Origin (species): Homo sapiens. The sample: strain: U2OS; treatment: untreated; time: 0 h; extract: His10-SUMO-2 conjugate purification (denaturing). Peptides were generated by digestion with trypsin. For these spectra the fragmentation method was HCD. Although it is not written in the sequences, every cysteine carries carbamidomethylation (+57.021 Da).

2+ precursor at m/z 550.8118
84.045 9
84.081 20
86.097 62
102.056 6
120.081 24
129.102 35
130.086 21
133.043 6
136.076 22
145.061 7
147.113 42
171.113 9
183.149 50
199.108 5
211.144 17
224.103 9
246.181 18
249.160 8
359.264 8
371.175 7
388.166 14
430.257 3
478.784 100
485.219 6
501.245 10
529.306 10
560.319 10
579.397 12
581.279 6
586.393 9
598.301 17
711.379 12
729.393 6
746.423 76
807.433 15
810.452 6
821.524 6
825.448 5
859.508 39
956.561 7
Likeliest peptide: [Carbamyl]-TPLCNLLVK
Posterior probability: 99%
Could also be: nothing close
Modifications: carbamylation on the N-terminus
Molecular formula: C48H85N13O14S
Error: +2.8 ppm
Share of listed intensity explained: 77%
Bond coverage: 7 of 8
Organism: Homo sapiens
Precursor neutral mass: 1099.609 Da
Residues whose order the peaks leave open: N5-L6
Identified fragments: 147.113 [y(1)], 246.181 [y(2)], 359.264 [y(3)], 586.393 [y(5)], 746.423 [y(6)], 859.508 [y(7)], 430.257 [y(7)++], 956.561 [y(8)], 478.784 [y(8)++], 145.061 [b(1)], 129.102 [y(1)-H2O], 130.086 [y(1)-NH3], 729.393 [y(6)-NH3], 224.103 [b(2)-H2O], 183.149 [int. PL-CO], 211.144 [int. PL], 371.175 [int. PLC], 388.166 [int. LCN], 485.219 [int. PLCN], 598.301 [int. PLCNL], 84.081 [imm K-NH3], 86.097 [imm L/I], 133.043 [imm C(cam)]